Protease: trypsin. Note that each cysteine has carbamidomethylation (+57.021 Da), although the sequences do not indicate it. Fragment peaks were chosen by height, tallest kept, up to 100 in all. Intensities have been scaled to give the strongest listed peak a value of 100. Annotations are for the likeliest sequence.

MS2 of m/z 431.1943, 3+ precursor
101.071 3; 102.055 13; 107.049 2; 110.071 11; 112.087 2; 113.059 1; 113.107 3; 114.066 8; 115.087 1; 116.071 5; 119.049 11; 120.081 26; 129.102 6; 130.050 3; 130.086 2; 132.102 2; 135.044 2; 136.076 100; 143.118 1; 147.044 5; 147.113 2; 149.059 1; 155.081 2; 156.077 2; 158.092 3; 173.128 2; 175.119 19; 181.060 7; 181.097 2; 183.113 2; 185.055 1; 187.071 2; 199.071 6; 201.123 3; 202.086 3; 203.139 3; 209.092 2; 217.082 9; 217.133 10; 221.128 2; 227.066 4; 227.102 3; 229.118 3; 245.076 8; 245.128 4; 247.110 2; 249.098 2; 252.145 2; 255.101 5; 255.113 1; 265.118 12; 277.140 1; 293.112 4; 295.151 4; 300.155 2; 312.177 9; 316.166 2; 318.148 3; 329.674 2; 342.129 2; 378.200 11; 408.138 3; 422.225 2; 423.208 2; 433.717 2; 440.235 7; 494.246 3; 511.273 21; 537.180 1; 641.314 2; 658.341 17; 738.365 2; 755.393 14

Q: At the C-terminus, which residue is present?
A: Arginine [R].

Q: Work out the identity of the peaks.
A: Imm-Q = 101.071, Imm-E = 102.055, Imm-H = 110.071, Imm-R-NH3 = 112.087, Imm-F = 120.081, Imm-Y = 136.076, y1-NH3 = 158.092, y1 = 175.119, internal-EP-H2O = 209.092, internal-ED-CO = 217.082, internal-PF-CO = 217.133, internal-ED-H2O = 227.066, internal-EP = 227.102, internal-ED = 245.076, internal-PF = 245.128, a2 = 265.118, b2 = 293.112, y2-NH3 = 295.151, y2 = 312.177, internal-PFA = 316.166, y5++ = 329.674, internal-DEP = 342.129, y6++ = 378.200, b3 = 408.138, y3-H2O = 422.225, y3-NH3 = 423.208, y7-H2O++ = 433.717, y3 = 440.235, y4-NH3 = 494.246, y4 = 511.273, b4 = 537.180, y5-NH3 = 641.314, y5 = 658.341, y6-NH3 = 738.365, y6 = 755.393

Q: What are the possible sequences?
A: YEDEPFAQHR (prob. 0.99)

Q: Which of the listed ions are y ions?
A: y1, y2, y3, y4, y5 and y6.

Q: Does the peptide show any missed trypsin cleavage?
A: No, none.

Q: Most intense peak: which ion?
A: The peak at m/z 136.076 is Imm-Y: the immonium ion of tyrosine.